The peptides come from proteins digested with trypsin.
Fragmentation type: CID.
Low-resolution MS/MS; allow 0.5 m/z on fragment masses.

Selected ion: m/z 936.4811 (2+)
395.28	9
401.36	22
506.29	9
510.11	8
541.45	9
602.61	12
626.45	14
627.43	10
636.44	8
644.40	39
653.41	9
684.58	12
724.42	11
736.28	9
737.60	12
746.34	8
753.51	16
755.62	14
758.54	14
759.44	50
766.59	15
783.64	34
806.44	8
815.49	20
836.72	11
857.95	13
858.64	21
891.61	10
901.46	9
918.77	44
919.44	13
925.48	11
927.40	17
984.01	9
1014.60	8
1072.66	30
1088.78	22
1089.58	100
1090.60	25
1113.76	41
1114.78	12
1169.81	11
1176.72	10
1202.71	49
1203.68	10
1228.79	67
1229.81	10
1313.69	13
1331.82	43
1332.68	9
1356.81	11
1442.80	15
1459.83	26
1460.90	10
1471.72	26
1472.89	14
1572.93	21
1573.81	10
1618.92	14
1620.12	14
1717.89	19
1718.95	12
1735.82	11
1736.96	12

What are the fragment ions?
b_3-H2O: 395.28
y_3: 401.36
b_4: 541.45
y_5-H2O: 626.45
y_5: 644.40
b_5-NH3: 653.41
a_6: 755.62
y_6: 759.44
b_6-NH3: 766.59
b_6: 783.64
y_7: 858.64
b_7-H2O: 925.48
precursor-H2O++: 927.40
b_8: 1014.60
y_9-NH3: 1072.66
y_9: 1089.58
y_9 M+1: 1090.60
b_9: 1113.76
b_9 M+1: 1114.78
y_10: 1202.71
y_10 M+1: 1203.68
b_10: 1228.79
b_10 M+1: 1229.81
y_11-H2O: 1313.69
y_11: 1331.82
y_11 M+1: 1332.68
b_11: 1356.81
y_12-NH3: 1442.80
y_12: 1459.83
y_12 M+1: 1460.90
b_12: 1471.72
b_12 M+1: 1472.89
y_13: 1572.93
y_13 M+1: 1573.81
b_13: 1618.92
b_14: 1717.89
b_14 M+1: 1718.95
y_14: 1735.82
y_14 M+1: 1736.96

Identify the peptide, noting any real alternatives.
K[+8.0142]YLQEIC[+57.0215]AVDQDFVK[+8.0142]
Confidence in the match: 0.99

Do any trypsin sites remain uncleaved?
It has none.

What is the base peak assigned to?
Peak at m/z 1089.58, assigned y_9: the last 9 residues (CAVDQDFVK), charge 1+.

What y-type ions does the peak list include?
y3, y5, y6, y7, y9, y10, y11, y12, y13 and y14.

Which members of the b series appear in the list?
b4, b6, b8, b9, b10, b11, b12, b13 and b14.